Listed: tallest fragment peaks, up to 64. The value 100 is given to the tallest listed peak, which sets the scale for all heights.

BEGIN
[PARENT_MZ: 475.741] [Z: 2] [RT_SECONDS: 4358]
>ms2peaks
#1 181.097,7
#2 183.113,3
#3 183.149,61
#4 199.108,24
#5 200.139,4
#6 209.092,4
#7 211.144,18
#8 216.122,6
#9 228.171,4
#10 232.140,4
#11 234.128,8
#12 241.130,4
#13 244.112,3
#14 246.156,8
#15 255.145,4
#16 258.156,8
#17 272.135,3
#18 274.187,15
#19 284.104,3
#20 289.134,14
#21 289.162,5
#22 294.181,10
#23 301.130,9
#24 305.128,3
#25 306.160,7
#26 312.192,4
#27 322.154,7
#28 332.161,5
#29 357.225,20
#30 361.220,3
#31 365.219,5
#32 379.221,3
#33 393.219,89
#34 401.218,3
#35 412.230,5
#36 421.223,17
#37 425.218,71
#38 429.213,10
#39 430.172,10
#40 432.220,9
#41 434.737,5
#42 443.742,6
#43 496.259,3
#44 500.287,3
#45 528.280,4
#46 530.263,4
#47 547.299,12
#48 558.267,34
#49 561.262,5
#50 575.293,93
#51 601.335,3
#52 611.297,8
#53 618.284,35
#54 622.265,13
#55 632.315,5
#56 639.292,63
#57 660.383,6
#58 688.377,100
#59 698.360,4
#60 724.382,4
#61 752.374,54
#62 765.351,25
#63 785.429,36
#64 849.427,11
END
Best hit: TPIW[Dioxidation]VM[Oxidation]R [fairly confident, 90%]
Modified residues: dioxidation on W4 and oxidation on M6 | Formula: C42H67N11O12S | Matched intensity: 63% | Cleavages seen: 5 of 6 | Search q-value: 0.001
Peak assignments: 322.154 -> y2+, 421.223 -> y3+, 639.292 -> y4+, 752.374 -> y5+, 849.427 -> y6+, 425.218 -> y6++, 199.108 -> b2+, 312.192 -> b3+, 530.263 -> b4+, 258.156 -> y2-CH4SO+, 305.128 -> y2-NH3+, 357.225 -> y3-CH4SO+, 575.293 -> y4-CH4SO+, 622.265 -> y4-NH3+, 688.377 -> y5-CH4SO+, 785.429 -> y6-CH4SO+, 393.219 -> y6-CH4SO++, 181.097 -> b2-H2O+, 294.181 -> b3-H2O+, 443.742 -> parent-CH4SO++, 429.213 -> internal PIW[Dioxidation], 528.280 -> internal PIW[Dioxidation]V

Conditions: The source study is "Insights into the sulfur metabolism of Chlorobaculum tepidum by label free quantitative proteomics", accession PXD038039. Organism(s): Chlorobaculum tepidum TLS. Sample details: material: whole cell lysate; time: 40 hours post incubation. Digestion enzyme: trypsin. Fragmentation mode: HCD.